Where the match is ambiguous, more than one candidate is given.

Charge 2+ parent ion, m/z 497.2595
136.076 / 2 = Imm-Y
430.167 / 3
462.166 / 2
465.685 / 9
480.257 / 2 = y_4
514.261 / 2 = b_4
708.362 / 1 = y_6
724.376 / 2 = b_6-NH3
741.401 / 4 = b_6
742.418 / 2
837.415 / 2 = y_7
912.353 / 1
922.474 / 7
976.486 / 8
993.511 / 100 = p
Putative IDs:
- REVEARYA [0.90]
Formula: C42H68N14O14
Precursor error: +0.5 ppm
Matched intensity: 79%
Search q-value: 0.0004
From protein: Keratin, type I cytoskeletal 18 (KRT18, P05783)
Protein positions: 325-332
Protein's organism: Homo sapiens
Order not fixed by the main ion series: V3-E4, A5-R6, Y7-A8

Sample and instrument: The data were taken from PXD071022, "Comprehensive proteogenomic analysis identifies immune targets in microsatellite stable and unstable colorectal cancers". The sample comes from Homo sapiens. Conditions of this sample: material: primary tumor tissue (large intestine); clinical group: colorectal adenocarcinoma; extract: HLA class I peptides (W6/32 immunoprecipitation). The samples were not digested with a protease. Acquired on Orbitrap Ascend.